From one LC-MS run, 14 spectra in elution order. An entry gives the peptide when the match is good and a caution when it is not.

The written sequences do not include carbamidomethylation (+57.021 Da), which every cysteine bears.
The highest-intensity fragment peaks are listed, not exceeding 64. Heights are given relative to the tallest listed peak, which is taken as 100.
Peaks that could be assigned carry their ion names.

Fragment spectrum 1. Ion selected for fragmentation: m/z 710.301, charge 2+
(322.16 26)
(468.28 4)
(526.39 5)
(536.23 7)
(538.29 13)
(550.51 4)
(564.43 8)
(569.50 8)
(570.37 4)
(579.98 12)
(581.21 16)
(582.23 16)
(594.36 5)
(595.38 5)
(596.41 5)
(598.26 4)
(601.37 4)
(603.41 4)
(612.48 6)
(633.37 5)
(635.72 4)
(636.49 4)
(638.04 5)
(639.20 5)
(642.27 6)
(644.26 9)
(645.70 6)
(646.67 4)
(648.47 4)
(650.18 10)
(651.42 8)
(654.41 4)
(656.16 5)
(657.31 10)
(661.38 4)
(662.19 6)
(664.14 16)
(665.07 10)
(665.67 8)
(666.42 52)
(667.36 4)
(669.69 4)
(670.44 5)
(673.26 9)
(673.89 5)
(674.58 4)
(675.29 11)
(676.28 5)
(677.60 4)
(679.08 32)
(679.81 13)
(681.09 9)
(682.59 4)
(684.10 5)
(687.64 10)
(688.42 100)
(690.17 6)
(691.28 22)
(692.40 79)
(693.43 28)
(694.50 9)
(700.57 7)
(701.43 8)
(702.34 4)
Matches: not identified
Neutral mass: 1418.587 Da

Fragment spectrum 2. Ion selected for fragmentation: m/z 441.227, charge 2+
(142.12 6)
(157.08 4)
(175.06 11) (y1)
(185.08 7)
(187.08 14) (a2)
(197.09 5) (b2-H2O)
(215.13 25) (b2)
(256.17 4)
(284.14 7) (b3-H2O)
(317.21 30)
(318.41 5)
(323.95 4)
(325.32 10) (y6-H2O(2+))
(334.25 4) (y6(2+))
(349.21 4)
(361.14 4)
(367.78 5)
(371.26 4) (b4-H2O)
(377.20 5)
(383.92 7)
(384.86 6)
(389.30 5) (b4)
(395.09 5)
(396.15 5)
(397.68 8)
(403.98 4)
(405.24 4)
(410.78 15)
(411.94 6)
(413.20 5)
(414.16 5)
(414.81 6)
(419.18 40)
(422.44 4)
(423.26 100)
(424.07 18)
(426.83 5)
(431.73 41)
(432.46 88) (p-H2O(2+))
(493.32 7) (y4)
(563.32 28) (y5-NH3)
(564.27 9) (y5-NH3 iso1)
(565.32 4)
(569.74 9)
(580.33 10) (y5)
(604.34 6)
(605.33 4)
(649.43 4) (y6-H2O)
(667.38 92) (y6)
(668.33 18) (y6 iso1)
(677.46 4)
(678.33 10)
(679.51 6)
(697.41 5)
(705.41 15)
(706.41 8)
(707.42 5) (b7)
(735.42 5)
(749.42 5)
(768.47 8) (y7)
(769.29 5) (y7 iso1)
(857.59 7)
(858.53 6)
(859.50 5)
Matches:
1) LTSSGNFR, probability 0.80
Neutral mass: 880.439 Da

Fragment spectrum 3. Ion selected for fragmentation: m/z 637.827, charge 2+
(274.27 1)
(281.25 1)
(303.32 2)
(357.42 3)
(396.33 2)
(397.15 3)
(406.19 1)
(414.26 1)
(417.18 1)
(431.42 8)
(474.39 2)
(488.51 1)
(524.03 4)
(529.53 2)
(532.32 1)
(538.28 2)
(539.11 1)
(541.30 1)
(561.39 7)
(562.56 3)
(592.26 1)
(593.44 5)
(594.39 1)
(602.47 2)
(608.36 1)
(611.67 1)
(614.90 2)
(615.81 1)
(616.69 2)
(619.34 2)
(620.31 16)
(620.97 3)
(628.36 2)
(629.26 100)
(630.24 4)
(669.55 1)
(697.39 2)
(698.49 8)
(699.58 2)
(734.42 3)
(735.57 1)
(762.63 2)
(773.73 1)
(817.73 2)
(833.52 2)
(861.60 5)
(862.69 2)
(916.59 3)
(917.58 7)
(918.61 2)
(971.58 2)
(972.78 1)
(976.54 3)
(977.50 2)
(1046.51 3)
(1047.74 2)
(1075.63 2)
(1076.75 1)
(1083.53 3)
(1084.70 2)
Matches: unassigned
Neutral mass: 1273.639 Da

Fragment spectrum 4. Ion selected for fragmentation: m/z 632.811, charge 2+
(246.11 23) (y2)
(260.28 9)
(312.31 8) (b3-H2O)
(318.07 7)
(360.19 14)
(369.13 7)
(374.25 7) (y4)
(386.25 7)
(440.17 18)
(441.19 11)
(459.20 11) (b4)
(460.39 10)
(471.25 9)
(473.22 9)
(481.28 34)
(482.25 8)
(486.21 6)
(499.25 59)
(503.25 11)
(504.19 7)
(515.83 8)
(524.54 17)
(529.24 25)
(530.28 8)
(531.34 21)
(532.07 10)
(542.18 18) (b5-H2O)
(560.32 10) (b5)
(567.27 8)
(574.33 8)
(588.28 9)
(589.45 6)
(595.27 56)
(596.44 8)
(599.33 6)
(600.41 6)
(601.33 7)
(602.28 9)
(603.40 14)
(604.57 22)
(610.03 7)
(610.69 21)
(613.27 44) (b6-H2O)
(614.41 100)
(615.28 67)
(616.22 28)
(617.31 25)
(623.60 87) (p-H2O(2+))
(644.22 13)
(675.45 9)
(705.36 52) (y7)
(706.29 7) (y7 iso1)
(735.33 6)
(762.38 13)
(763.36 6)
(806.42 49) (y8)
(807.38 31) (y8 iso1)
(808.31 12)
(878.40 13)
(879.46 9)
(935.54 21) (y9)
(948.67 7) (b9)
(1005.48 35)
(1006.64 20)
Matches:
1) ESIETAPYGAAR, probability 0.99
Mods: none; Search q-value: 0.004; Neutral mass: 1263.607 Da

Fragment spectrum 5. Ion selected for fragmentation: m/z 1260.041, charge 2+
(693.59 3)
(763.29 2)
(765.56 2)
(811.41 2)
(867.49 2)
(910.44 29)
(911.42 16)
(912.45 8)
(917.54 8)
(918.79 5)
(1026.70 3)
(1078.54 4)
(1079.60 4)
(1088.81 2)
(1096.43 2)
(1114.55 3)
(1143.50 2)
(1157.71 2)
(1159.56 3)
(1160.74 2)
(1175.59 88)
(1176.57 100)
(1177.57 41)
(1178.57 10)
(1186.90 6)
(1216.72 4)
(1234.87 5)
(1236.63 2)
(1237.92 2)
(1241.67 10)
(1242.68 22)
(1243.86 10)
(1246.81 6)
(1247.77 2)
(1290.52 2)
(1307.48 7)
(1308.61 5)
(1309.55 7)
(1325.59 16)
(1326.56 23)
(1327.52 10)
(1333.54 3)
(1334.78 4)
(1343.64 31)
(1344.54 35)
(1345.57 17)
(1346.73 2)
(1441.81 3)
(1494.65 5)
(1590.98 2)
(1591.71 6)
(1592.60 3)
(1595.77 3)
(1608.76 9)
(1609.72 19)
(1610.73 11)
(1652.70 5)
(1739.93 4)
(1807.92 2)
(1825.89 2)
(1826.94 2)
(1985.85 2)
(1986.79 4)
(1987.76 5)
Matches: no confident match
Neutral mass: 2518.067 Da

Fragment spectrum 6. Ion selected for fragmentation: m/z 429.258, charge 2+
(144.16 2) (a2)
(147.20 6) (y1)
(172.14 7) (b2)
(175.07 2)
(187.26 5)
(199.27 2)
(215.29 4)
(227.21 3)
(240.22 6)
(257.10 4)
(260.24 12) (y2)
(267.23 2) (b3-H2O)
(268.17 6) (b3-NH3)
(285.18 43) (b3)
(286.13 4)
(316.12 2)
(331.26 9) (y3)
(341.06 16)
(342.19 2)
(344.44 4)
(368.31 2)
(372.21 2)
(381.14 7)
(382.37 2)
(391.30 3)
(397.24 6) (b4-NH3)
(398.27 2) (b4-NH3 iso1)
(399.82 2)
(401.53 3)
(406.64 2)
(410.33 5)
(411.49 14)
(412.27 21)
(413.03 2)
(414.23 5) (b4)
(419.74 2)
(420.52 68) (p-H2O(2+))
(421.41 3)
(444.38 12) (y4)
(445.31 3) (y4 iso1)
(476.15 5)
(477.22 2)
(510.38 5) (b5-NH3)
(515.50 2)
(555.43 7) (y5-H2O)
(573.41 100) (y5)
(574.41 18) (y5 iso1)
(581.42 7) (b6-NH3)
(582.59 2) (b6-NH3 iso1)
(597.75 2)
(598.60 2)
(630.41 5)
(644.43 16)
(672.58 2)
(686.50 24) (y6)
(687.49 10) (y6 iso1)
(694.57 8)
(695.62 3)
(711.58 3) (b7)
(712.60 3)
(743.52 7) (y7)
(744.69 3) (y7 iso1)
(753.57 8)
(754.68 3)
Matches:
1) NGIELALK, probability 0.99
Mods: none; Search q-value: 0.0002; Organism: Myxococcus xanthus; Neutral mass: 856.501 Da

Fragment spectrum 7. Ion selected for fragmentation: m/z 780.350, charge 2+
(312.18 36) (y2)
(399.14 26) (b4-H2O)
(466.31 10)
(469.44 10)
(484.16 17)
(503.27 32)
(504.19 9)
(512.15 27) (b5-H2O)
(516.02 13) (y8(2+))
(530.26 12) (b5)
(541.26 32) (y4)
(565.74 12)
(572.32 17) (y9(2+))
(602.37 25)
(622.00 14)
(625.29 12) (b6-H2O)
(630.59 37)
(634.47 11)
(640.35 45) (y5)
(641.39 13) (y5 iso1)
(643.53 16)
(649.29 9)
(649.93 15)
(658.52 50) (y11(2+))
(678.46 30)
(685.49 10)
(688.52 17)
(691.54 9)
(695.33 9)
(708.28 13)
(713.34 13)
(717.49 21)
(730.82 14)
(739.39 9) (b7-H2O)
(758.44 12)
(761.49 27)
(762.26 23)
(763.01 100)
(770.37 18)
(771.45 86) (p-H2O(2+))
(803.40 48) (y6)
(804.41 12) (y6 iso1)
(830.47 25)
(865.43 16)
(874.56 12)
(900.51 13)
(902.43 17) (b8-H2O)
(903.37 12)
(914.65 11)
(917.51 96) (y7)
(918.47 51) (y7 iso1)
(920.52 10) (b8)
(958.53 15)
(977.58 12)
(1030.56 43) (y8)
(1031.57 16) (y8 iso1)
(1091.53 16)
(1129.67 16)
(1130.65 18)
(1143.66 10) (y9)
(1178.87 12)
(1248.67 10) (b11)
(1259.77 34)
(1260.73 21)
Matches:
1) EDGDLLNYVNDHR, probability 0.90
Mods: none; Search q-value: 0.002; Organism: Myxococcus xanthus; Neutral mass: 1558.685 Da

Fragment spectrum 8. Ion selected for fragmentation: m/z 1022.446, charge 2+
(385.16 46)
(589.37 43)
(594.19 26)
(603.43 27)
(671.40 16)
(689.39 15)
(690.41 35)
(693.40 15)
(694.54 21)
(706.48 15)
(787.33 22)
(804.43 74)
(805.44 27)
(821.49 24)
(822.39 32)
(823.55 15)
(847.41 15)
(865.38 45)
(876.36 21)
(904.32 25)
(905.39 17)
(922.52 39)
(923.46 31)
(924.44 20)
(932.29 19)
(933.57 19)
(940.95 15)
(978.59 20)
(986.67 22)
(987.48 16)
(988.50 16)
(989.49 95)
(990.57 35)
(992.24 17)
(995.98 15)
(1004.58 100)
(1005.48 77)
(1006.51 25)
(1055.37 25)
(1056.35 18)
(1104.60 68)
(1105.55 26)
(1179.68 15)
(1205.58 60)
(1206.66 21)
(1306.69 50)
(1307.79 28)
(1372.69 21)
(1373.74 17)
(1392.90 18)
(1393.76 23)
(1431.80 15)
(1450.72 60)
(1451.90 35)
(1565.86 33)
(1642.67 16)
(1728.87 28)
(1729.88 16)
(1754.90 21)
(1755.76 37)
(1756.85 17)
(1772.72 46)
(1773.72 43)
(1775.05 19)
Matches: not identified
Neutral mass: 2042.877 Da

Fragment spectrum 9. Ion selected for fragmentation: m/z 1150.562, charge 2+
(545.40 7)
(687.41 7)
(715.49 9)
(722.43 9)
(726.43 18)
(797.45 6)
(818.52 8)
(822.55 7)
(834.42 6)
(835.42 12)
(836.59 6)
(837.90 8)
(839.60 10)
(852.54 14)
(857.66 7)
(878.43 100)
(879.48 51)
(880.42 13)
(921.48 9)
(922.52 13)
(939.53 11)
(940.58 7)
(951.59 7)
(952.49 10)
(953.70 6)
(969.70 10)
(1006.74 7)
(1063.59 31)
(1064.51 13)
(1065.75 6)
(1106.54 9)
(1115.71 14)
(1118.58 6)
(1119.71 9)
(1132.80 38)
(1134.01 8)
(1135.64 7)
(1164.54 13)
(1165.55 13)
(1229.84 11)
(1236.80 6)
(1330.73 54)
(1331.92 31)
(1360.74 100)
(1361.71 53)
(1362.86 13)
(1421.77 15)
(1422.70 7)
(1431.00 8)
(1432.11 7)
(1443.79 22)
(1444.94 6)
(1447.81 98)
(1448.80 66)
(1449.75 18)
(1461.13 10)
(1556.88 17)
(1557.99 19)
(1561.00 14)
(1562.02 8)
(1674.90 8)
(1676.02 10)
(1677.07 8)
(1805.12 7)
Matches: unknown
Neutral mass: 2299.109 Da

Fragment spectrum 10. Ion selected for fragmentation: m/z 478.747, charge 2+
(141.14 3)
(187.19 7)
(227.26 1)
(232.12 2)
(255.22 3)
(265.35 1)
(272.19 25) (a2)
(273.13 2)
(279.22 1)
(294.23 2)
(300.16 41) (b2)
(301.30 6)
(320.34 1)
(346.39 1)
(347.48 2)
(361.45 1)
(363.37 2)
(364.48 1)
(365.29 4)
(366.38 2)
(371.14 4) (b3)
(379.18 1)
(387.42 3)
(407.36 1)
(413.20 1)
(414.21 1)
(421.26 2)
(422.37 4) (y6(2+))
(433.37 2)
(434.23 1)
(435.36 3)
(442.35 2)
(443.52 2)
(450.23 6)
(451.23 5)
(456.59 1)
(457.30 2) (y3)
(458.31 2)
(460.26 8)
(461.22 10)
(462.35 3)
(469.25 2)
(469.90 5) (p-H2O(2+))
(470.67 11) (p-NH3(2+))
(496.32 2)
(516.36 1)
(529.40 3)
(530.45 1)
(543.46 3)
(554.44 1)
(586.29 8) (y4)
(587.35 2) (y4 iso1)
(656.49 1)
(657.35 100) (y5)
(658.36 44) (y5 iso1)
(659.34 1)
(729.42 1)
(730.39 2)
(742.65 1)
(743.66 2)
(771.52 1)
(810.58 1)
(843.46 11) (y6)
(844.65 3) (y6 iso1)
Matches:
1) LWAEYFK, probability 0.85
Mods: none; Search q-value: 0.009; Organism: Myxococcus xanthus; Neutral mass: 955.479 Da

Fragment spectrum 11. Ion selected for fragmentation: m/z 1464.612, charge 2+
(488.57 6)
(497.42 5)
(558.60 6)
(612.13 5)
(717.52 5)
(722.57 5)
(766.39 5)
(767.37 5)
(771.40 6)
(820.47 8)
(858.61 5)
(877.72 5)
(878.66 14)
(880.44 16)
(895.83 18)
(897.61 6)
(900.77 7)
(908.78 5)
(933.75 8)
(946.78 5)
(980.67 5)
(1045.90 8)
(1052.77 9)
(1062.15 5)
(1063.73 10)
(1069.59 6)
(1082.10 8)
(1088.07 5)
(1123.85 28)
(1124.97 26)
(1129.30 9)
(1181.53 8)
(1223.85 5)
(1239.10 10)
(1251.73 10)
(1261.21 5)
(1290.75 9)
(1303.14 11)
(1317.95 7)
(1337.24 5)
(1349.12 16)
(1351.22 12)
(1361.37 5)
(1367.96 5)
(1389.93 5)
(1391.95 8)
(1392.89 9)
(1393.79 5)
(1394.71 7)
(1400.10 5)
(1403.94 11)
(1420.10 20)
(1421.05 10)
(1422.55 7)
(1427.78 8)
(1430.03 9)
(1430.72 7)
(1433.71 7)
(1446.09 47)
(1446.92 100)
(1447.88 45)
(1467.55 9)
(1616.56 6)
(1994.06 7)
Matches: no peptide assigned
Neutral mass: 2927.209 Da

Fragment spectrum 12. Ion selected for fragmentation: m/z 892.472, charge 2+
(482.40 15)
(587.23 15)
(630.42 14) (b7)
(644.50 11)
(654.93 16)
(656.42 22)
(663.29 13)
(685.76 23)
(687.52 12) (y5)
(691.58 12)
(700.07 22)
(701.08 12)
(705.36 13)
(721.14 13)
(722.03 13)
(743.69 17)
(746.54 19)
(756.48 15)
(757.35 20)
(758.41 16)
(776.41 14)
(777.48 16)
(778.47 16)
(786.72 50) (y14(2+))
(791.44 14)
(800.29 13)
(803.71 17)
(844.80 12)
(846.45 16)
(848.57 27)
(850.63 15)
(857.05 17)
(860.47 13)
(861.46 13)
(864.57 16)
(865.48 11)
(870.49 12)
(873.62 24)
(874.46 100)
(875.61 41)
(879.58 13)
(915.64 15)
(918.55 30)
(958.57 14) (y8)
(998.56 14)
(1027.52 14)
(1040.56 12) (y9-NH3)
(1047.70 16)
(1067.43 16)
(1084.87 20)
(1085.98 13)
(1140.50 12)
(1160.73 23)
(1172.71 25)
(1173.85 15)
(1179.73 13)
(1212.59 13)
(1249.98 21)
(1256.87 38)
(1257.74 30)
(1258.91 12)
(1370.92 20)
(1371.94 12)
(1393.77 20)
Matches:
1) PGGGLTFPVSLAYTFTR, probability 0.30
2) SLVEAAERAADSVRPGR, probability 0.10
The evidence is split between these peptides.
Neutral mass: 1782.929 Da

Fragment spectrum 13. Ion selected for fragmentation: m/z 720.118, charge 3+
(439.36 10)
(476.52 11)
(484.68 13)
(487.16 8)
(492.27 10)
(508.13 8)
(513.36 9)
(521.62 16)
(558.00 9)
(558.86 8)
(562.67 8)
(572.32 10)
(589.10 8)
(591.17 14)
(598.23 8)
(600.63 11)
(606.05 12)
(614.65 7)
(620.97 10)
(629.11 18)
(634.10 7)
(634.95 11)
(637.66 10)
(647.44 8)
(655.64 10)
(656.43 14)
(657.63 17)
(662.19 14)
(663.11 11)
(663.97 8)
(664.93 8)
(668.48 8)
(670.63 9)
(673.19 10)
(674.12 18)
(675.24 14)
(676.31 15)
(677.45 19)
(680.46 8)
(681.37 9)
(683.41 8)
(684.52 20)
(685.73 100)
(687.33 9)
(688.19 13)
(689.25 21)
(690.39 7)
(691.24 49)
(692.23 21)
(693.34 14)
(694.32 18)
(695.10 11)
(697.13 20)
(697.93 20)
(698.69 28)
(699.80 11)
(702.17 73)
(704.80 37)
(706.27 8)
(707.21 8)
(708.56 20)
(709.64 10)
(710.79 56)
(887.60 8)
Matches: unassigned
Neutral mass: 2157.332 Da

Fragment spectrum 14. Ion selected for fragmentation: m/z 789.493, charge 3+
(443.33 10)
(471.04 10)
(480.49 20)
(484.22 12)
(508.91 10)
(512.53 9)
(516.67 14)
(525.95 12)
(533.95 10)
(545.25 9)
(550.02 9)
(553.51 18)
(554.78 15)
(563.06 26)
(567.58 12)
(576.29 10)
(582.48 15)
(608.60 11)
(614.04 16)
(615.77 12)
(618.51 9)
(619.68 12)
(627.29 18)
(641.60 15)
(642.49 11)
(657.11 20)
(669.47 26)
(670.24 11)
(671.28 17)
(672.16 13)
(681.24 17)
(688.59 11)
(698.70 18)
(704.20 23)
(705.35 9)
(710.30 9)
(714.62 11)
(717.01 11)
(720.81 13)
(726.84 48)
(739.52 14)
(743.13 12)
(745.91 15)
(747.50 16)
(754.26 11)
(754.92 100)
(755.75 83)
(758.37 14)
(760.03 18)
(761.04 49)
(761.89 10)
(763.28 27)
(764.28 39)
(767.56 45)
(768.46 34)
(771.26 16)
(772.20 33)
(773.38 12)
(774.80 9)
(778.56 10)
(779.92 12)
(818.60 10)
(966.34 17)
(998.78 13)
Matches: unknown
Neutral mass: 2365.457 Da

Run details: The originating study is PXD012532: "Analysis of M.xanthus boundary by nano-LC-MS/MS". Biological source: Myxococcus xanthus DK 1622. Conditions of this sample: strain: DK1622; material: colony cells from interaction zone; medium: CTT agar (1.5%); pairing: wild type with wild type (non-boundary); genotype: wild type. Proteolysis was carried out with trypsin. Instrument and fragmentation method: LTQ Orbitrap Velos, CID. Fragment masses are of low resolution, good to about 0.5 m/z.